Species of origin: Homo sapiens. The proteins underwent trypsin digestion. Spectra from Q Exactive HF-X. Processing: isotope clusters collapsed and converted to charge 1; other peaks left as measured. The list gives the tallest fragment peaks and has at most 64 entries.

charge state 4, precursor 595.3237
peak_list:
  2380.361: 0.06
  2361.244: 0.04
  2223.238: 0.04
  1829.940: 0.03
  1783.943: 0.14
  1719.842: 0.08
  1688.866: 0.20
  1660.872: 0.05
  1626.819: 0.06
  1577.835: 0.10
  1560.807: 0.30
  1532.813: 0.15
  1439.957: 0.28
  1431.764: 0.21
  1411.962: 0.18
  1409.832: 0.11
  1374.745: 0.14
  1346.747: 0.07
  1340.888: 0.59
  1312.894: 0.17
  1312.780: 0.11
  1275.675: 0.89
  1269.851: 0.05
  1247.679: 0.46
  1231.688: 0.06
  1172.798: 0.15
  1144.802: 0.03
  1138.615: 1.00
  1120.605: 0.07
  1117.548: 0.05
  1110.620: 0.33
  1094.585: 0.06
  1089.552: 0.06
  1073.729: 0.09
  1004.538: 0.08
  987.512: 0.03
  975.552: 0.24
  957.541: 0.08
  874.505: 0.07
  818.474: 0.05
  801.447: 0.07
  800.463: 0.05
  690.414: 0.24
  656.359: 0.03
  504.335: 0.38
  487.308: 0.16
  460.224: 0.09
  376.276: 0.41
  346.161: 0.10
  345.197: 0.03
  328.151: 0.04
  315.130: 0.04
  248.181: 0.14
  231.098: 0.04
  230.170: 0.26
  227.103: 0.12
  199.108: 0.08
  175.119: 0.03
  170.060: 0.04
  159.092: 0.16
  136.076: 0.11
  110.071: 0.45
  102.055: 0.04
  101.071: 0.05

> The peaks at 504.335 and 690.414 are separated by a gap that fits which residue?
Spacing 186.079 -> tryptophan (W), residue mass 186.079.

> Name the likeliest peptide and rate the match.
1. (tmt)-DDGK(tmt)TYHVGEQWQK(tmt)	99%

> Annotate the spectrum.
- y1, 376.276
- y2, 504.335
- y3, 690.414
- y4, 818.474
- y6, 1004.538
- b1, 345.197
- b2, 460.224
- b4, 874.505
- b5, 975.552
- b6, 1138.615
- b7, 1275.675
- b8, 1374.745
- b9, 1431.764
- b10, 1560.807
- b11, 1688.866
- y2-17, 487.308
- y4-18, 800.463
- y4-17, 801.447
- y6-17, 987.512
- b5-18, 957.541
- b6-18, 1120.605
- a6, 1110.620
- a7, 1247.679
- a8, 1346.747
- a10, 1532.813
- a11, 1660.872
- GEQ internal, 315.130
- immonium Q, 101.071
- immonium E, 102.055
- immonium H, 110.071
- immonium Y, 136.076
- immonium W, 159.092
- intact tag, 230.170